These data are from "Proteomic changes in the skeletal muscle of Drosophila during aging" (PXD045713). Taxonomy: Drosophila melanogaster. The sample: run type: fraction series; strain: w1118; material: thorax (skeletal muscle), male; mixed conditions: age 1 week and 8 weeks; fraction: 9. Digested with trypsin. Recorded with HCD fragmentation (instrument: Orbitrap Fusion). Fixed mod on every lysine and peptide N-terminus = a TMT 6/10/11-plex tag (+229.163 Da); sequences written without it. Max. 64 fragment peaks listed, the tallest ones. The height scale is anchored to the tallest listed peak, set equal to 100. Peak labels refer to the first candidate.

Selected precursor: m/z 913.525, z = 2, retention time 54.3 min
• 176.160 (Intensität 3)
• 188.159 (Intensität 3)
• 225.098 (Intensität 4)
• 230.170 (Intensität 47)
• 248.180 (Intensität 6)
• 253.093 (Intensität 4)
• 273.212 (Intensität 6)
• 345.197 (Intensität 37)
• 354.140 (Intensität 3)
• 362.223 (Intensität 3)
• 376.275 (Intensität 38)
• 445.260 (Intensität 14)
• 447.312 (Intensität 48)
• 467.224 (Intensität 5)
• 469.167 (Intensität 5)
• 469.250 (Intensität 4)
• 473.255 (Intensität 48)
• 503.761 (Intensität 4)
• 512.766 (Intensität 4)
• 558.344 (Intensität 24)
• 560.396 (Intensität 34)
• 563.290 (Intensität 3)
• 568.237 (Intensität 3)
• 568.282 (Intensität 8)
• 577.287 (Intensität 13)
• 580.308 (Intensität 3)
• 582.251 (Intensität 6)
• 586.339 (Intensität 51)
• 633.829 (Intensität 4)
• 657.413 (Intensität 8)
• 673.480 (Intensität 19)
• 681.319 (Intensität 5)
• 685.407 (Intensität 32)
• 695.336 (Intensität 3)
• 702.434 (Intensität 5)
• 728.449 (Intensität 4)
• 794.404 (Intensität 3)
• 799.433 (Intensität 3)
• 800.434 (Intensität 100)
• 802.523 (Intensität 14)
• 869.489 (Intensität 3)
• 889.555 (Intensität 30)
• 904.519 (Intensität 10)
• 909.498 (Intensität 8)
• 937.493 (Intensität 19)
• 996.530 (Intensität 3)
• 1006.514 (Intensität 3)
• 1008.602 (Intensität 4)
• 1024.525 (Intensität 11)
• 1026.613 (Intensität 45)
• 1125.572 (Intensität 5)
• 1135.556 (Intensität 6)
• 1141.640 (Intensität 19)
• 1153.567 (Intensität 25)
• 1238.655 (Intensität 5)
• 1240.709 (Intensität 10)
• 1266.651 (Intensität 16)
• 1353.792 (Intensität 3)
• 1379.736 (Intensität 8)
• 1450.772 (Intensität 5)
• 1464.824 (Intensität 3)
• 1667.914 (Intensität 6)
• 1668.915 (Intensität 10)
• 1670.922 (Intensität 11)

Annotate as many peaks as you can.
225.098: internal HS; 230.170: intact tag; 253.093: internal DH; 345.197: b1; 354.140: internal HSE; 376.275: y1; 445.260: a2; 447.312: y2; 467.224: internal HSEI; 469.167: internal DHSE; 469.250: b6(2+); 473.255: b2; 503.761: b7-H2O(2+); 512.766: b7(2+); 558.344: a3; 560.396: y3; 568.282: b8-H2O(2+); 577.287: b8(2+); 586.339: b3; 633.829: b9(2+); 657.413: a4; 673.480: y4; 685.407: b4; 800.434: b5; 802.523: y5; 889.555: y6; 904.519: precursor-H2O(2+); 909.498: a6; 937.493: b6; 996.530: a7; 1006.514: b7-H2O; 1008.602: y7-H2O; 1024.525: b7; 1026.613: y7; 1125.572: a8; 1135.556: b8-H2O; 1141.640: y8; 1153.567: b8; 1238.655: a9; 1240.709: y9; 1266.651: b9; 1353.792: y10; 1379.736: b10; 1450.772: b11; 1464.824: y11-NH3

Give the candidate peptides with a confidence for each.
1) DQLVDHSEIIAK, 99%

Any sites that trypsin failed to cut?
It has none.

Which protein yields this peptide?
Ankyrin 2, isoform U (Ank2, M9MRX4), residues 1985 to 1996.

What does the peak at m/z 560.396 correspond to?
What appears at m/z 560.396 is y3, namely the last 3 residues (IAK), charge 1+.